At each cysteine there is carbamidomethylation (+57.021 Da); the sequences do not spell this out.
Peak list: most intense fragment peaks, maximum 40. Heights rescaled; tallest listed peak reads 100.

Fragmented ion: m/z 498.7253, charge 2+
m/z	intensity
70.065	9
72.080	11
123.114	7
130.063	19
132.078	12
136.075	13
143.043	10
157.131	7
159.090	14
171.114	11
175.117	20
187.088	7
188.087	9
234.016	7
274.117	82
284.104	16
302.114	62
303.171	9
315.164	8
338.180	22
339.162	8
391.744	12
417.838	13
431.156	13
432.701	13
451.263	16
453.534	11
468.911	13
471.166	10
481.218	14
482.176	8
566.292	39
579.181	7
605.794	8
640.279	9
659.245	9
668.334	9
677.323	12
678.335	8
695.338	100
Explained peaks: 136.075 immonium Y, 159.090 immonium W, 175.117 y1, 274.117 a2, 284.104 b2-H2O, 302.114 b2, 338.180 y2, 339.162 y5-H2O^2, 431.156 b3, 432.701 y6-NH3^2, 451.263 y3, 566.292 y4, 677.323 y5-H2O, 695.338 y5
Best hit: DWEDLYR
Confidence: 99%
Formula: C45H61N11O15; Precursor mass error: +1.2 ppm; Share of listed intensity explained: 63%; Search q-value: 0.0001; Protein: Respiratory nitrate reductase subunit alpha (narG, I3R9M9); Residues the ladder does not order: D1-W2

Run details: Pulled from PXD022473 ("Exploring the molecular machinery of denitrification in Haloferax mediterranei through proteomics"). The sample was sourced from Haloferax mediterranei ATCC 33500. Protease used: trypsin. The technique used to fragment the peptides was CID.